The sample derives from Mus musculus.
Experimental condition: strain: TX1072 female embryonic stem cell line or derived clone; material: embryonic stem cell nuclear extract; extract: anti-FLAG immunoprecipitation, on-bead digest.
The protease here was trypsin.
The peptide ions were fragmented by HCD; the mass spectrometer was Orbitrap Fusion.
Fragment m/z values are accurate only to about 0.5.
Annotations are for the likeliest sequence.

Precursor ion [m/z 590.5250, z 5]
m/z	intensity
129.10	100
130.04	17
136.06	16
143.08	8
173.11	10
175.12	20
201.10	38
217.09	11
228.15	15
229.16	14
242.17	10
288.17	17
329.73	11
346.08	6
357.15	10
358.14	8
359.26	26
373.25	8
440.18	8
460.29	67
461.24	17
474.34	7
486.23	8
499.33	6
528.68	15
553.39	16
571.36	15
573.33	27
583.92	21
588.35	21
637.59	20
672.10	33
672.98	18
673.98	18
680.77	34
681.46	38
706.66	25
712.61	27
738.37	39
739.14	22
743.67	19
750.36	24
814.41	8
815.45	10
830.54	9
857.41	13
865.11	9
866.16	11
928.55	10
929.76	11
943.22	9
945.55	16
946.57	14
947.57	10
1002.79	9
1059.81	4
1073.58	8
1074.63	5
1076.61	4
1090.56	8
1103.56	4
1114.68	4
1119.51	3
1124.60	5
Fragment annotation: 460.29: y4, 738.37: b12^2, 680.77: y12^2, 672.10: y12-H2O^2, 573.33: b5, 712.61: y18^3, 359.26: y3, 750.36: b19^3, 588.35: y5, 637.59: y11^2, 175.12: y1, 673.98: b11^2, 288.17: y2, 461.24: y4+i, 945.55: y8, 136.06: Y immonium, 571.36: y5-NH3, 228.15: b2, 866.16: y15^2, 357.15: b3, 830.54: y7, 1002.79: b17^2, 865.11: y22^3, 814.41: b7, 1090.56: b9, 1124.60: b19^2
What it could be:
1. VKESEIQYLKQEISSLKDELQTALR | very strong, 99%
PTMs: none | Chemical formula: C129H218N34O44 | Monoisotopic mass: 2947.5866 Da | Precursor error: +0.7 ppm | Bonds covered: 18 of 24 | Species: Mus musculus | Measured neutral mass: 2947.589 Da | Residues whose order the peaks leave open: V1-K2, S4-E5, I6-Q7, Y8-L9, S15-K17